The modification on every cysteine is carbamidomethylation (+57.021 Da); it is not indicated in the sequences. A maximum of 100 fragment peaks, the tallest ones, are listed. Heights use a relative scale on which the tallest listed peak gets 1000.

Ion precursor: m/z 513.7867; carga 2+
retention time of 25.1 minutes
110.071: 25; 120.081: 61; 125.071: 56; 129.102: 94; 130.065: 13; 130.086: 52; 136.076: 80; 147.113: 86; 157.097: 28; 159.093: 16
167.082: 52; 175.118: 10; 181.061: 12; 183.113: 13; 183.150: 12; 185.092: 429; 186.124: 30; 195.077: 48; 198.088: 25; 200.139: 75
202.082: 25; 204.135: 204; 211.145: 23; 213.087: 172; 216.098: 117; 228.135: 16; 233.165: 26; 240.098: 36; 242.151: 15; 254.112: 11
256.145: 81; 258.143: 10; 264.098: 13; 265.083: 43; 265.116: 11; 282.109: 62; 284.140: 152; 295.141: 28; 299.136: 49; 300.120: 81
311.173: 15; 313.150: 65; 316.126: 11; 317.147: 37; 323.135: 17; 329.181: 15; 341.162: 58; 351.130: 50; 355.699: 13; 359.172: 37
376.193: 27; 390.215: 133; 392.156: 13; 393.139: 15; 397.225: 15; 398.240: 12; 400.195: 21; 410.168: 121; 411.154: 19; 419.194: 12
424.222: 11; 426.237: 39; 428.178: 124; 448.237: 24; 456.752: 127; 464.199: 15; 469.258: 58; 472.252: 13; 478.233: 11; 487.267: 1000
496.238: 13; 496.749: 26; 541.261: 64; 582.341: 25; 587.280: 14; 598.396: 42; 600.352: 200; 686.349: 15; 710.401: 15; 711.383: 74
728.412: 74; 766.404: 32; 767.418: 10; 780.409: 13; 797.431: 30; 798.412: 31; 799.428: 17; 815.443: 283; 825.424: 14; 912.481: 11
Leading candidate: NIIVYNYK
ID confidence: high
Formula: C49H75N11O13
Calculated monoisotopic mass: 1025.5546 Da
Precursor error: +4.2 ppm
Share of listed intensity explained: 8%
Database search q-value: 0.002
Assignments:
147.113 → y1
424.222 → y3
587.280 → y4
686.349 → y5
799.428 → y6
228.135 → b2
129.102 → y1-H2O
130.086 → y1-NH3
200.139 → a2
136.076 → imm Y

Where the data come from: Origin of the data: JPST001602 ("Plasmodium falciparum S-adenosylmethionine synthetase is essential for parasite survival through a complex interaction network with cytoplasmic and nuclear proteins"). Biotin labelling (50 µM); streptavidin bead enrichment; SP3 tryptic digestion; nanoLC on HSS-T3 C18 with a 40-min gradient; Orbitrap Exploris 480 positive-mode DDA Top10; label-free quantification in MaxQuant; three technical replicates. Recorded for this sample: organism: Plasmodium falciparum; strain: NF54; extract: streptavidin pull-down of biotinylated proteins; method: nanoLC-MS/MS Orbitrap Exploris 480 DDA positive mode. Proteolysis was carried out with trypsin. Fragmentation: HCD.